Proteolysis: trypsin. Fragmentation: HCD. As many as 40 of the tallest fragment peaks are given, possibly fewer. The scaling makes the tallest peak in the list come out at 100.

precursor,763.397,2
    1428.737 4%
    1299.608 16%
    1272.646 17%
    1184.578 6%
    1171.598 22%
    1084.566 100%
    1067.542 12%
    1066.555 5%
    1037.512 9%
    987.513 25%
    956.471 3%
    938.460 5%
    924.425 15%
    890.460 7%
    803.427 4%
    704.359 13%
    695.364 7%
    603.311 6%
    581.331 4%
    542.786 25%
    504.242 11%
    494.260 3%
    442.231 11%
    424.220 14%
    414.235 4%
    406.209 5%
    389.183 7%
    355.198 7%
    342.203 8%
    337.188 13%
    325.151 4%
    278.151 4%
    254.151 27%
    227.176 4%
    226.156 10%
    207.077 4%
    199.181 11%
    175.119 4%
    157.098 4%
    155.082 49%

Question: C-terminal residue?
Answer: Lysine (K)

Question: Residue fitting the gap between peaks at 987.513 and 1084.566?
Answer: They sit 97.053 apart, and that matches proline (P) (residue mass 97.053).

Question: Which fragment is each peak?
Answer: y4+ (504.242), y5+ (603.311), y6+ (704.359), y7+ (803.427), y8+ (890.460), y9+ (987.513), y9++ (494.260), y10+ (1084.566), y10++ (542.786), y11+ (1171.598), y12+ (1272.646), y14+ (1428.737), b2+ (155.082), b3+ (254.151), b4+ (355.198), b5+ (442.231), y10-H2O+ (1066.555), y10-NH3+ (1067.542), b4-H2O+ (337.188), b5-H2O+ (424.220), a3+ (226.156), a5+ (414.235), GV internal (157.098), PPSVTV internal (581.331)

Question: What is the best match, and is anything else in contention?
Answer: PGVTSPPSVTVNNEK
Assignment confidence: high, 99%

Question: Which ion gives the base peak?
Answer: The signal at m/z 1084.566 is annotated y10+: the last 10 residues (PPSVTVNNEK), charge 1+.